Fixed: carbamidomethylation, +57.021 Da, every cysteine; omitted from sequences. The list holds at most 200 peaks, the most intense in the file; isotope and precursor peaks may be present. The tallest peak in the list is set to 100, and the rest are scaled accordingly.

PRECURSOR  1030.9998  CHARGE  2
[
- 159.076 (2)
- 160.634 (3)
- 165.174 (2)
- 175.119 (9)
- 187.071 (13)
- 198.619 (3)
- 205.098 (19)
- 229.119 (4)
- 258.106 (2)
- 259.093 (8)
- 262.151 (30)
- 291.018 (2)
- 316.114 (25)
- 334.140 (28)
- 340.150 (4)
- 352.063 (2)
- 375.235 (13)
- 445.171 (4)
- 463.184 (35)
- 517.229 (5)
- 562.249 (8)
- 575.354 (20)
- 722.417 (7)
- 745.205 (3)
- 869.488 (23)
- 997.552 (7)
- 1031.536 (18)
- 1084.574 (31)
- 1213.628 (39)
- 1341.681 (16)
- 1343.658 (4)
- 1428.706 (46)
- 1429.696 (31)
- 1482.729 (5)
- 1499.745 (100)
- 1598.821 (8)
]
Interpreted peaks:
int AS: 159.076
y1: 175.119
int GE: 187.071
b2: 205.098
int EV: 229.119
int QE: 258.106
int EE: 259.093
y2: 262.151
int GEE: 316.114
b3: 334.140
y3: 375.235
b4-H2O: 445.171
b4: 463.184
b5: 562.249
y5: 575.354
y6: 722.417
y7: 869.488
y8: 997.552
y9: 1084.574
y10: 1213.628
y11: 1341.681
y12: 1428.706
y13-NH3: 1482.729
y13: 1499.745
y14: 1598.821
Ranked matches:
#1 FGEEVASQESQFFSLISR (99%)
Mods: none
Calculated mass: 2059.9851 Da
Mass error: -0.0 ppm
Bonds covered: 15 of 17
Observed mass: 2059.985 Da
Order taken from the database: F1-G2, S14-L15

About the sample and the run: Sample: Nitrososphaera viennensis EN76. Conditions of this sample: strain: EN76; material: cells; treatment: copper limitation (TETA chelator); time: 13 days; extract: TRIzol protein extract. Protein digestion was performed with trypsin. MS/MS acquired on Q Exactive Plus. These are deconvoluted peaks, so an ion of higher charge, the precursor included, can appear at its 1+ m/z.